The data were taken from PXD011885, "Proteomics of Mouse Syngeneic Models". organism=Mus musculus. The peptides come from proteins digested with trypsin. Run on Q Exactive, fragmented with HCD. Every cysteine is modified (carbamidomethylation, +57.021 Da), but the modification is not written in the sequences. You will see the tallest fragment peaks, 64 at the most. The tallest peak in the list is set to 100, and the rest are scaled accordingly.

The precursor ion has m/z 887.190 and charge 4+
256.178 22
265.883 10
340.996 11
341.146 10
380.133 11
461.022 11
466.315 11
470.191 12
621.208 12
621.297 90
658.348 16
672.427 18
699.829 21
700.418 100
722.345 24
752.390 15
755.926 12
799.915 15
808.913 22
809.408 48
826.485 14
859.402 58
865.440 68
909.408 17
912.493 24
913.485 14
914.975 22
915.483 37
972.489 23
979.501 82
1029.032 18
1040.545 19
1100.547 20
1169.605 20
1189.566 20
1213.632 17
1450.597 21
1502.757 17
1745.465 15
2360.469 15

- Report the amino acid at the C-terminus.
  Arginine, R.

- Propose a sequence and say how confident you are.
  {"VRPLSFPDQECCVEVINSTTLQLHTPEGYR": "very strong"}

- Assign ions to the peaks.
    700.418 b6
  621.297 y5
  979.501 y17++
  865.440 y15++
  859.402 y7
  915.483 y16++ isotope
  912.493 b8
  722.345 y6
  972.489 y8
  914.975 y16++
  256.178 b2
  808.913 y14++
  1100.547 y9
  1169.605 b10
  1040.545 b9
  1029.032 y18++
  1213.632 y10
  1502.757 y13
  799.915 y14-H2O++
  466.315 b4
  341.146 internal-PDQ

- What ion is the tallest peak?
  Peak at m/z 700.418, assigned b6: the first 6 residues (VRPLSF), charge 1+.